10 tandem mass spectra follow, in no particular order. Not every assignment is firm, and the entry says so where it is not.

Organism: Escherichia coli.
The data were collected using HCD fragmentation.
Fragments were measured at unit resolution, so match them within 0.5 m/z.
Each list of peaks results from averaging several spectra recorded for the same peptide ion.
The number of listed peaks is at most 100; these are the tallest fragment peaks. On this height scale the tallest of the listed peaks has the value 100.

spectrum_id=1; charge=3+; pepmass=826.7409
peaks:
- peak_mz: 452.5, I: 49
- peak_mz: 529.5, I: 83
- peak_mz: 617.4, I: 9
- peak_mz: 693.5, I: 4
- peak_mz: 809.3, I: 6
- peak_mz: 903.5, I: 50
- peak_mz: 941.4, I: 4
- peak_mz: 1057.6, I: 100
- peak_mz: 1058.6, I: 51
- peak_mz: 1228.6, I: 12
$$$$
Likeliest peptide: QVEIFTDGSC(+57.02)LGNPGPGGYGAILR (prob. 60%) / something unlisted (prob. 40%)
Labelled peaks:
mz,ion
452.5,y9^2+
529.5,y5 or y11^2+
617.4,b5
903.5,y9
1057.6,y11
1058.6,y11 M+1
1228.6,y13

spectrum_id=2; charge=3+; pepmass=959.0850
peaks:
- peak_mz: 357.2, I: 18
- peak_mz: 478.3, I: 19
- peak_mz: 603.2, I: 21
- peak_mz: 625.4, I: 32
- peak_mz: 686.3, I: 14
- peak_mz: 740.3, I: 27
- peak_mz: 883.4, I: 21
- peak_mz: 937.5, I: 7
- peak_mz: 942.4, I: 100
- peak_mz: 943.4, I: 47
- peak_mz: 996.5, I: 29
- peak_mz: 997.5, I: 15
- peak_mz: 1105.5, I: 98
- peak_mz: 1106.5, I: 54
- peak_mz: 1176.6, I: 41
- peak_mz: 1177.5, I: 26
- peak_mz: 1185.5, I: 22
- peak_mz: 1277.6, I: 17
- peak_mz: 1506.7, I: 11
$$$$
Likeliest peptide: DALGYTDM(+15.99)LPEFGGDTAYSDDFFVGR (prob. 90%)
Molecular formula: C128H179N29O45S
Intensity explained: 93%
Order not shown by the fragments: D1-G4, Y5-M8, P10-F12, G13-D15, S19-D20, F23-R26
Labelled peaks:
mz,ion
357.2,b4
478.3,y4
603.2,b6-H2O
625.4,y5
740.3,y6
883.4,b8
942.4,y8
943.4,y8 M+1
996.5,b9
997.5,b9 M+1
1105.5,y9
1106.5,y9 M+1
1176.6,y10
1177.5,y10 M+1
1277.6,y11
1506.7,y14

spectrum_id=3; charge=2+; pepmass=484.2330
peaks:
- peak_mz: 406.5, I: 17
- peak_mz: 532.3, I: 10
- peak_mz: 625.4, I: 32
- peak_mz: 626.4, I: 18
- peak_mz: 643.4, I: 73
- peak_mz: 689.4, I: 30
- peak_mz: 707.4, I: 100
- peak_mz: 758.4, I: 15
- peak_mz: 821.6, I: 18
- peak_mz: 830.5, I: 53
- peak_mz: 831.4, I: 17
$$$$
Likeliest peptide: M(+15.99)LEM(+15.99)GLNK (prob. 90%)
Molecular formula: C39H70N10O14S2
Intensity explained: 38%
Order not shown by the fragments: M1-L2, E3-N7
Labelled peaks:
mz,ion
689.4,b6-H2O or y6-H2O
707.4,y6
821.6,b7

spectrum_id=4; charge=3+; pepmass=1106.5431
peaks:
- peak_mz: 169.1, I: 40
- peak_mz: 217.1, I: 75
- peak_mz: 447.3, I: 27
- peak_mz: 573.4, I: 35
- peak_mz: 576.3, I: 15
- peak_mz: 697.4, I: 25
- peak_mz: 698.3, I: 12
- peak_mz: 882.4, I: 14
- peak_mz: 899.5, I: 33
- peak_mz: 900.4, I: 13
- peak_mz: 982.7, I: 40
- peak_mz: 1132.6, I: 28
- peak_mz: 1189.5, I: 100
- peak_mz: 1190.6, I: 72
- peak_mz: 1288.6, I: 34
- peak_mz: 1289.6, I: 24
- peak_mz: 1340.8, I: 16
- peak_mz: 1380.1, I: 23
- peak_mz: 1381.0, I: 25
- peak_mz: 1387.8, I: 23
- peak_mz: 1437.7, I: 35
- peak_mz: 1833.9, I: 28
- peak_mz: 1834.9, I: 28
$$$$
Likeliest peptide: LMAENGNWLVEVKPWYVVGNTDDNPDITK (prob. 90%)
Molecular formula: C149H225N37O47S
Intensity explained: 70%
Order not shown by the fragments: L1-E4, G6-K13, P14-Y16, N20-N24, P25-K29
Labelled peaks:
mz,ion
217.1,a2
573.4,y5
899.5,b8-NH3 or y8-H2O
1132.6,y10
1189.5,y11
1190.6,y11 M+1
1288.6,y12
1289.6,y12 M+1
1380.1,y24^2+
1387.8,y13
1437.7,y25^2+
1833.9,y16
1834.9,y16 M+1

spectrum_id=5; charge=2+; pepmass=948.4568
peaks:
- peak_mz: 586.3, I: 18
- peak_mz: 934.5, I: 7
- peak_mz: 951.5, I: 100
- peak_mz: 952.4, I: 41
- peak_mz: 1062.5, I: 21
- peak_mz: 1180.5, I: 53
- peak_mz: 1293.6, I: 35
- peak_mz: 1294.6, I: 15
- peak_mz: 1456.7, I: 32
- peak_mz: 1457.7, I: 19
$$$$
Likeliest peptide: NPDLYLTQPSLMNMMK (prob. 90%)
Molecular formula: C82H134N20O25S3
Intensity explained: 100%
Order not shown by the fragments: N1-L4, T7-Q8, P9-K16
Labelled peaks:
mz,ion
586.3,b5-NH3
934.5,y8-NH3
951.5,y8
952.4,y8 M+1
1062.5,y9-NH3
1180.5,y10
1293.6,y11
1294.6,y11 M+1
1456.7,y12
1457.7,y12 M+1

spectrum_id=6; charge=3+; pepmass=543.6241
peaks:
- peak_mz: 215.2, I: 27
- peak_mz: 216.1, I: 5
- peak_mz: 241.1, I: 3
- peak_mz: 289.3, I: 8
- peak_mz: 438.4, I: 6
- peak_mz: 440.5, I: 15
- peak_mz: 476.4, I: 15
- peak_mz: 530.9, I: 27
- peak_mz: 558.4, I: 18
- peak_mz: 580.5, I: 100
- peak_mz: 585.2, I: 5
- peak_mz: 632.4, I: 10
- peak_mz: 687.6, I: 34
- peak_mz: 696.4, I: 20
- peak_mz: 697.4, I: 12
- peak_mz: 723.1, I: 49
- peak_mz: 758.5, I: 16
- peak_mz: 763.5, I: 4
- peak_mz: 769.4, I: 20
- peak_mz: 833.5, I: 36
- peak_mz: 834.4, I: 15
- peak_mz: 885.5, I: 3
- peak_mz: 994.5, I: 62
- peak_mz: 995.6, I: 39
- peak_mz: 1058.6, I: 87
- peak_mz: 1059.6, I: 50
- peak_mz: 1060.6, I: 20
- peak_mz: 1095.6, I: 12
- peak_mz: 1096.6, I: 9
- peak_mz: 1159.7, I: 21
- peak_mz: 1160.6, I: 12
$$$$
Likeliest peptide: LAATITPQHLM(+15.99)FNR (prob. 99%)
Molecular formula: C72H117N21O20S
Intensity explained: 61%
Order not shown by the fragments: T4-I5, P7-Q8, L10-F12, N13-R14
Labelled peaks:
mz,ion
289.3,y2
580.5,y9^2+
687.6,y11^2+
696.4,y5
697.4,y5 M+1
723.1,y12^2+
758.5,y13^2+
833.5,y6
834.4,y6 M+1
1058.6,y8
1059.6,y8 M+1
1159.7,y9
1160.6,y9 M+1

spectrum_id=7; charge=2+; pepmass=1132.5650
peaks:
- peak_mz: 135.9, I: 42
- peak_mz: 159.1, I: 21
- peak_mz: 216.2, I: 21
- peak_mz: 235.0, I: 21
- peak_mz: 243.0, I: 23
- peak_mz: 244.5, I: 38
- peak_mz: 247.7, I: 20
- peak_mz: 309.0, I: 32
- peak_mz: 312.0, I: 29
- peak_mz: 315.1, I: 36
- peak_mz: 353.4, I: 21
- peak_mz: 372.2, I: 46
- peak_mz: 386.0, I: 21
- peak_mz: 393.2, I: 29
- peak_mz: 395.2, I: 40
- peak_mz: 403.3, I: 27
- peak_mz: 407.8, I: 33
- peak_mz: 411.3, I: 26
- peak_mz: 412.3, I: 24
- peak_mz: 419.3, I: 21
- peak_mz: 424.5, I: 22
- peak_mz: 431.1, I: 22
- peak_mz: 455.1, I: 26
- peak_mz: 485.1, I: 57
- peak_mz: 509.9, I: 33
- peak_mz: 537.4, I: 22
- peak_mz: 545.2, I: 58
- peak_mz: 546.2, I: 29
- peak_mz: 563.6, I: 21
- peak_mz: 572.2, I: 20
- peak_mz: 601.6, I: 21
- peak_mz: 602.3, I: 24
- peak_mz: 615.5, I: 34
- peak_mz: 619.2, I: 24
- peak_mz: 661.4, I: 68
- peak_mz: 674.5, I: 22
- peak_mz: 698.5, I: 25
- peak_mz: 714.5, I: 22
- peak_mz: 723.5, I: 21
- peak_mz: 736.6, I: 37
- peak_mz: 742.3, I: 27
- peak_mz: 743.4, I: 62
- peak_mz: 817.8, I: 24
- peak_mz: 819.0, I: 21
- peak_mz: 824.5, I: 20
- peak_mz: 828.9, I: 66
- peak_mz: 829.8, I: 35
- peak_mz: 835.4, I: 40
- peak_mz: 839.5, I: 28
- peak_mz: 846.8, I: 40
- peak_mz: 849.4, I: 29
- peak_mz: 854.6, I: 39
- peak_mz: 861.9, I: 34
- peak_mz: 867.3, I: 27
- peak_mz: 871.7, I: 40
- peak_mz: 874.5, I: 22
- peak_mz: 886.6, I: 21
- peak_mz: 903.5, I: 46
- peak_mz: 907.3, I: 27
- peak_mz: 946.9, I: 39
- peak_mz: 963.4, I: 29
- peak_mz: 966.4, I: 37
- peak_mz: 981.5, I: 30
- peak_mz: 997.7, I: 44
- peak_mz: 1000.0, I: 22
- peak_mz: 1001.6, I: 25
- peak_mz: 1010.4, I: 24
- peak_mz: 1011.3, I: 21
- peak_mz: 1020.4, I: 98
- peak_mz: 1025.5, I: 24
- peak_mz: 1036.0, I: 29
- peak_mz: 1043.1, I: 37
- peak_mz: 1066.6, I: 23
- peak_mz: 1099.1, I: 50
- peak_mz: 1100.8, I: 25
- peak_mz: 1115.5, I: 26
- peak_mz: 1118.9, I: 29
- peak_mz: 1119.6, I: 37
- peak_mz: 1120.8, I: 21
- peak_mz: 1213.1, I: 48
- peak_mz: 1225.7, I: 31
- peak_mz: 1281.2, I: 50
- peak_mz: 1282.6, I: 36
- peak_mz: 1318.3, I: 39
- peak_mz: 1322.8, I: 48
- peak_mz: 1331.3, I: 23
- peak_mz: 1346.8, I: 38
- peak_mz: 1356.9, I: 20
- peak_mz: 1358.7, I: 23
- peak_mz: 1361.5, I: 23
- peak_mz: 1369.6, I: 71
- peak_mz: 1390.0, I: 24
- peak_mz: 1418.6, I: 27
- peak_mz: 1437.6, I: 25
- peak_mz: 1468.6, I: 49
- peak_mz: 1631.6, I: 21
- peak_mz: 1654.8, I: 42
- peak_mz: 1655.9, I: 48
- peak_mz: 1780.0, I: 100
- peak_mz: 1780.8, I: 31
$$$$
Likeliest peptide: N(+0.98)QQLPLTVSYVGQTAEGAQMK (prob. 99%)
Molecular formula: C97H158N26O34S
Intensity explained: 22%
Order not shown by the fragments: N1-Q3, P5-T7, T14-K21
Labelled peaks:
mz,ion
135.9,Imm-Y
216.2,a2
372.2,b3
485.1,b4
835.4,y8
867.3,a8
946.9,y18^2+
963.4,y9
1020.4,y10
1119.6,y11
1282.6,y12
1369.6,y13
1468.6,y14
1780.0,y17
1780.8,y17 M+1

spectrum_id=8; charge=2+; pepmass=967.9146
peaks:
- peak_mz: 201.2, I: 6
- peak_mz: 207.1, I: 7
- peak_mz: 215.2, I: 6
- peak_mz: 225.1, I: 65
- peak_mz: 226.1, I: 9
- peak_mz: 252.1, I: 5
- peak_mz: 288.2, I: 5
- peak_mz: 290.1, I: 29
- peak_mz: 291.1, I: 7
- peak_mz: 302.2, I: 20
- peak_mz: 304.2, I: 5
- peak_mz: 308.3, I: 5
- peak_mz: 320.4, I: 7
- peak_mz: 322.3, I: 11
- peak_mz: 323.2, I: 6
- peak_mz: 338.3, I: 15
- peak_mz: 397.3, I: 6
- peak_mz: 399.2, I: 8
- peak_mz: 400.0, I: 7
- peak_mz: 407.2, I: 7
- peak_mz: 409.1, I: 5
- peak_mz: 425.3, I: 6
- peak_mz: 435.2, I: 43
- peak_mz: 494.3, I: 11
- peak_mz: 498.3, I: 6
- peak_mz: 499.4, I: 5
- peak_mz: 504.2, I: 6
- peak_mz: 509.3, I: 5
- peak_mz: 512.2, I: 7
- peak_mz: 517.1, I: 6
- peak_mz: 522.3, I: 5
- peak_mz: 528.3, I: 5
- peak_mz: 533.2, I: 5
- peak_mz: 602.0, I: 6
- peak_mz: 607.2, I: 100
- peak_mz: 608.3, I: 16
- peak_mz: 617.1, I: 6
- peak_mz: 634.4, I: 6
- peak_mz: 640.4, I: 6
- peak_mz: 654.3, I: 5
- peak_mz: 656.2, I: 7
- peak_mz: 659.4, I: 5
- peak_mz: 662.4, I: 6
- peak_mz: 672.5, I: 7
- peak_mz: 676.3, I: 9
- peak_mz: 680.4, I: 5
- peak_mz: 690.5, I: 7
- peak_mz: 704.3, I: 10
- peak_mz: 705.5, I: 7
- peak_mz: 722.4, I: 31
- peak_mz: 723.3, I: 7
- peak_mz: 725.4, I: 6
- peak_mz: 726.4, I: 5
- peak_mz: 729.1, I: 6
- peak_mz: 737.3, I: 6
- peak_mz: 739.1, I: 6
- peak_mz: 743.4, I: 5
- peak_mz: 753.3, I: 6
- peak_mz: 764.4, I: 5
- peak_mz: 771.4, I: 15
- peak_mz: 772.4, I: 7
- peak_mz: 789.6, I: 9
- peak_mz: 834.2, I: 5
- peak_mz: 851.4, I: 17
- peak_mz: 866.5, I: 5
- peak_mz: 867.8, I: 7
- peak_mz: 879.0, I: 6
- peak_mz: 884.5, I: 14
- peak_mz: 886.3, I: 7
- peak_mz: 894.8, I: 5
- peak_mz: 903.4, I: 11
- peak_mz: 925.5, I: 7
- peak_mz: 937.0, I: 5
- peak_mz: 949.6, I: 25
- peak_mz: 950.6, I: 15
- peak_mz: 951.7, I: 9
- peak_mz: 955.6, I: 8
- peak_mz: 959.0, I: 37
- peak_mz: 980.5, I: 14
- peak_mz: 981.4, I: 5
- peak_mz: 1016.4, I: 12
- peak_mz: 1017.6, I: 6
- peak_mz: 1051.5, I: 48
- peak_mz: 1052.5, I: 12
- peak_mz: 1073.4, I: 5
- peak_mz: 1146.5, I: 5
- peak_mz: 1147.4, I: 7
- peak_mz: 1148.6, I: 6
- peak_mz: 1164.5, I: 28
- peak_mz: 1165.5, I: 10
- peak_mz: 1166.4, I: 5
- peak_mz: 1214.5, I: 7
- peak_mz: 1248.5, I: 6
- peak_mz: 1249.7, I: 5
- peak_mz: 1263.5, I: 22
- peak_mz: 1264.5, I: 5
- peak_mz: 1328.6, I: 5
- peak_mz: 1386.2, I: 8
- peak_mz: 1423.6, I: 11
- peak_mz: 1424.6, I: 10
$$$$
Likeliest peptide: HSLSSC(+57.02)VIAEEN(+0.98)GDMER (prob. 99%)
Molecular formula: C76H123N23O32S2
Intensity explained: 58%
Order not shown by the fragments: H1-S2, G13-D14, E16-R17
Labelled peaks:
mz,ion
207.1,b2-H2O
225.1,b2
304.2,y2
320.4,b3-H2O
338.3,b3
397.3,a4
407.2,b4-H2O
425.3,b4
435.2,y3
494.3,b5-H2O
512.2,b5
607.2,y5
608.3,y5 M+1
654.3,b6-H2O
704.3,y6-H2O
722.4,y6
723.3,y6 M+1
743.4,a7
753.3,b7-H2O
771.4,b7
772.4,b7 M+1
851.4,y7
866.5,b8-H2O
884.5,b8
955.6,b9
959.0,prec-H2O^2+
980.5,y8
981.4,y8 M+1
1051.5,y9
1052.5,y9 M+1
1146.5,y10-H2O
1164.5,y10
1165.5,y10 M+1
1263.5,y11
1264.5,y11 M+1
1328.6,b12
1423.6,y12
1424.6,y12 M+1

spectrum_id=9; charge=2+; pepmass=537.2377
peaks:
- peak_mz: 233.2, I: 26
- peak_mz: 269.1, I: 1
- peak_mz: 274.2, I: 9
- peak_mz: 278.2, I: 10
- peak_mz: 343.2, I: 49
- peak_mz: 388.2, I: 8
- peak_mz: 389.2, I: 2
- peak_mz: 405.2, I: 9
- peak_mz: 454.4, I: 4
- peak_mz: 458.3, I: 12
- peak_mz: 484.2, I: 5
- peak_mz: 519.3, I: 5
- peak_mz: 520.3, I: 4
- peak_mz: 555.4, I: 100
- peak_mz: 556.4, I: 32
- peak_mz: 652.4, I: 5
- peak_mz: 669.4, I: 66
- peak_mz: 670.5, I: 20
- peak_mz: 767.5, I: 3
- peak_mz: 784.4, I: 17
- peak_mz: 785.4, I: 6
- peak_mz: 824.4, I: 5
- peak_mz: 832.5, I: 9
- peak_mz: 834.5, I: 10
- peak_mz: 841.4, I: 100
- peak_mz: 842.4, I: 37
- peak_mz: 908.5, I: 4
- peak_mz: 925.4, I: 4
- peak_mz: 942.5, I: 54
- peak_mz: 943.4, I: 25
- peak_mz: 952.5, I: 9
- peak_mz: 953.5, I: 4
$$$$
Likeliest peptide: MTGDNPDAPR (prob. 99%)
Molecular formula: C42H68N14O17S
Intensity explained: 90%
Order not shown by the fragments: A8-R10
Labelled peaks:
mz,ion
233.2,b2
278.2,y5^2+
343.2,y3
388.2,b4-NH3
389.2,b4-NH3 M+1
405.2,b4
458.3,y4
519.3,b5
555.4,y5
556.4,y5 M+1
652.4,y6-NH3
669.4,y6
670.5,y6 M+1
767.5,y7-NH3
784.4,y7
824.4,y8-NH3
841.4,y8
842.4,y8 M+1
925.4,y9-NH3
942.5,y9
943.4,y9 M+1

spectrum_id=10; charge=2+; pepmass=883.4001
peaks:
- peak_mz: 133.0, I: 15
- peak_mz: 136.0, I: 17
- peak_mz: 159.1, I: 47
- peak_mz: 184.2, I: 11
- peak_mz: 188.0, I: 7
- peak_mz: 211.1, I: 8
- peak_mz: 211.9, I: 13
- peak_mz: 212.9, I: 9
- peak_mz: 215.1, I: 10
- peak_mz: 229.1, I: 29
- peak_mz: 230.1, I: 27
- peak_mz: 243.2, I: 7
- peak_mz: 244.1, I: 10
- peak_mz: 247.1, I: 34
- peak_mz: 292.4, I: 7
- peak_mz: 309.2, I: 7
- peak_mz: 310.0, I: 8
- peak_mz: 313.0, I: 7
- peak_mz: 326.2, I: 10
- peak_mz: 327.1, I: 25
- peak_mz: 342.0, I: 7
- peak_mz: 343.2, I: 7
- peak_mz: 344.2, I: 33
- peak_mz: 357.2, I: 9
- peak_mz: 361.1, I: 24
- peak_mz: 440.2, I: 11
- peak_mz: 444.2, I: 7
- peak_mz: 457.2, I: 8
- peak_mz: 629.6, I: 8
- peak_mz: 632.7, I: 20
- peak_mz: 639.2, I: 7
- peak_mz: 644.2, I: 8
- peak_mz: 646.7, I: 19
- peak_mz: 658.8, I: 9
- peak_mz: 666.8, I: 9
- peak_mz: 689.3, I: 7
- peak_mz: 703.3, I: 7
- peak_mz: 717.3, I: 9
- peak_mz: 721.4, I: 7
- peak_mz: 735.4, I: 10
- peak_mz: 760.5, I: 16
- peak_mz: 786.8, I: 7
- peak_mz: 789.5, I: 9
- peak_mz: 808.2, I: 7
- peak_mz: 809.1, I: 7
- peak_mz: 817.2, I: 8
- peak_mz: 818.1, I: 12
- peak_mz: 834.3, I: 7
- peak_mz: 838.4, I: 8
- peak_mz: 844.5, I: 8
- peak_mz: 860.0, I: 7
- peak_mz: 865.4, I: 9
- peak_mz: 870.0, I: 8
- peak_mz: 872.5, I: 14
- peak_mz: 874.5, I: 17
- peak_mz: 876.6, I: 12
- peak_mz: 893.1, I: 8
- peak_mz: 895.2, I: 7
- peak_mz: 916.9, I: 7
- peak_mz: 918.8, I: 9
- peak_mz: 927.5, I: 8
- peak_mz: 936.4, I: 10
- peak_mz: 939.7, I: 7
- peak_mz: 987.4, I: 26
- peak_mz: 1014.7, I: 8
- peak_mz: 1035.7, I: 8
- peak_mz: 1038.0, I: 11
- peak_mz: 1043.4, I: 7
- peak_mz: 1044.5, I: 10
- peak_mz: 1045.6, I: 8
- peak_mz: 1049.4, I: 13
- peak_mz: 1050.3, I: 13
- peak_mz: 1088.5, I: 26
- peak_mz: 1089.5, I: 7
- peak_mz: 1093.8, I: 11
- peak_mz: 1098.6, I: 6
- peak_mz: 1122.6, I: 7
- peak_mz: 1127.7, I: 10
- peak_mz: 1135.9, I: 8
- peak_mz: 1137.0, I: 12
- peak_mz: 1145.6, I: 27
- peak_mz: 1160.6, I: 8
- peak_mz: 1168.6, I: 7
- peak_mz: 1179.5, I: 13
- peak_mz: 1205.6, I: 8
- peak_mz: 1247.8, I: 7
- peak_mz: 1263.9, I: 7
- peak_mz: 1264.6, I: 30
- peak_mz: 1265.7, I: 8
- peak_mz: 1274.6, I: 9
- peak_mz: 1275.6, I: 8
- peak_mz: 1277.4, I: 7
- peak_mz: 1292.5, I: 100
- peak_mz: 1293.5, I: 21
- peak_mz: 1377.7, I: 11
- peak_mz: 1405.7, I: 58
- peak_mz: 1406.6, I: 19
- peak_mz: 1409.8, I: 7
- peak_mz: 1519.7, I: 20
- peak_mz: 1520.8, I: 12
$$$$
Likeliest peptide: LGWSQYHDTGFINNN (prob. 99%)
Molecular formula: C79H108N22O25
Intensity explained: 49%
Order not shown by the fragments: L1-W3, Q5-Y6
Labelled peaks:
mz,ion
133.0,y1
136.0,Imm-Y
159.1,Imm-W
229.1,y2-H2O
247.1,y2
343.2,y3-H2O
344.2,y3-NH3
357.2,b3
361.1,y3
444.2,b4
457.2,y4-NH3
717.3,b6-H2O
735.4,b6
760.5,b13^2+
789.5,y13-H2O^2+
844.5,a7
872.5,b7
874.5,prec-H2O^2+
987.4,b8
1088.5,b9
1089.5,b9 M+1
1145.6,b10
1274.6,b11-H2O
1292.5,b11
1293.5,b11 M+1
1405.7,b12
1406.6,b12 M+1
1409.8,y12
1519.7,b13
1520.8,b13 M+1